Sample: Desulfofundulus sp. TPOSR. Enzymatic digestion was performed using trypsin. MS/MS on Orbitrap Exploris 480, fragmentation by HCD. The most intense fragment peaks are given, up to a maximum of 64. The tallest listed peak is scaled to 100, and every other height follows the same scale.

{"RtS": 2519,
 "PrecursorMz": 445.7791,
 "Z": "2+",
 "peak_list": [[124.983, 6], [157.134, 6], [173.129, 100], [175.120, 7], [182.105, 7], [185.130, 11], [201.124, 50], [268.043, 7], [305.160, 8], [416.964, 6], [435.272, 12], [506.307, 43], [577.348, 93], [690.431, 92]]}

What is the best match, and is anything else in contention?
SLLAALFR (confidence 0.99)

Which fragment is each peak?
internal-LA-CO = 157.134 | a2 = 173.129 | y1 = 175.120 | internal-LA = 185.130 | b2 = 201.124 | y2-NH3 = 305.160 | y3 = 435.272 | y4 = 506.307 | y5 = 577.348 | y6 = 690.431

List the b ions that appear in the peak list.
b2.

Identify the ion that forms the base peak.
The annotation at m/z 173.129 is a2, which stands for the first 2 residues (SL), charge 1+, minus CO.

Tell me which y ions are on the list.
y1, y3, y4, y5 and y6.